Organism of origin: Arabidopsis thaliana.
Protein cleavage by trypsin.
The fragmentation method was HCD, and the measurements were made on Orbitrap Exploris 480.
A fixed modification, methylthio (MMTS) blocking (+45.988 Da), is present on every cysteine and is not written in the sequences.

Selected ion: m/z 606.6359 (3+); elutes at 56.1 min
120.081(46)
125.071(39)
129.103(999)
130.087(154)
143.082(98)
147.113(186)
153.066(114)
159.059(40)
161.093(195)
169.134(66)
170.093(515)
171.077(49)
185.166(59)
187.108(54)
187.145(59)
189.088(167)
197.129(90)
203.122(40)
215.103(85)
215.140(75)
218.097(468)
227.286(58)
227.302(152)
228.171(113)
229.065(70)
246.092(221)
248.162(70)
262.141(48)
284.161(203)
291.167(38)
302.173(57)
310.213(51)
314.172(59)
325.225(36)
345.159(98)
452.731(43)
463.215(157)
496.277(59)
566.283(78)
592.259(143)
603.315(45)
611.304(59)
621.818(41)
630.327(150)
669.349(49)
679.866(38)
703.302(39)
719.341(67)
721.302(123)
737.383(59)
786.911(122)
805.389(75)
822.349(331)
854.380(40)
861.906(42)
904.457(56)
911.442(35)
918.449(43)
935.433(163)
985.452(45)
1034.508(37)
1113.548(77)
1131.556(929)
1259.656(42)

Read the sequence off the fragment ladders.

The 3+ precursor ion, m/z 606.6359, has neutral mass 1816.886 Da.

y series, read from the C-terminus, beginning at water plus a proton (19.018):
y1 147.113: +128.095 = K
y2 262.141: +115.028 = D
y4 463.215: +201.074 = perhaps N + S (order unknown)
y5 592.259: +129.044 = E
y6 721.302: +129.043 = E
y7 822.349: +101.047 = T
y8 935.433: +113.084 = L/I
y9 1034.508: +99.075 = V
y10 1131.556: +97.048 = P
y11 1259.656: +128.100 = K
The whole peptide (MH+) lies 558.24 above the last y ion, matching residues not identified by this step

In the b series, reading runs from the N-terminus and begins at a proton (1.007):
b2 246.092: +245.085 = perhaps M + N (order unknown)
b3 345.159: +99.067 = V

b 345.159 plus y 1259.656 differs from the neutral mass plus two protons by 214.09 = perhaps D + V (order unknown)

From these steps alone: <gap 245.085>V<gap 214.09>KPVLTEE<gap 201.074>DK. I and L are not distinguished.

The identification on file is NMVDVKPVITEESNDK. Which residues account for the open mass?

The gap of 245.085 is NM, calculated 245.083.
The gap of 214.09 is DV, calculated 214.095.
The gap of 201.074 is SN, calculated 201.075.
Total: 1816.888 Da calculated, 1816.886 Da from the precursor.

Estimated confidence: 0.99
Interpreted peaks:
y(1)-H2O+ 129.103
y(1)-NH3+ 130.087
y(1)+ 147.113
internal-PV-CO 169.134
internal-VD-CO 187.108
internal-IT-CO 187.145
internal-PV 197.129
internal-VD 215.103
internal-IT 215.140
a(2)+ 218.097
internal-VK 228.171
b(2)-NH3+ 229.065
b(2)+ 246.092
y(2)+ 262.141
internal-PVI 310.213
internal-VDV 314.172
internal-VKP 325.225
b(3)+ 345.159
y(4)+ 463.215
y(10)++ 566.283
y(5)+ 592.259
y(11)-NH3++ 621.818
y(11)++ 630.327
b(6)-H2O+ 669.349
y(12)++ 679.866
y(6)+ 721.302
y(13)++ 737.383
y(14)++ 786.911
y(7)+ 822.349
y(8)+ 935.433
y(9)+ 1034.508
y(10)-H2O+ 1113.548
y(10)+ 1131.556
y(11)+ 1259.656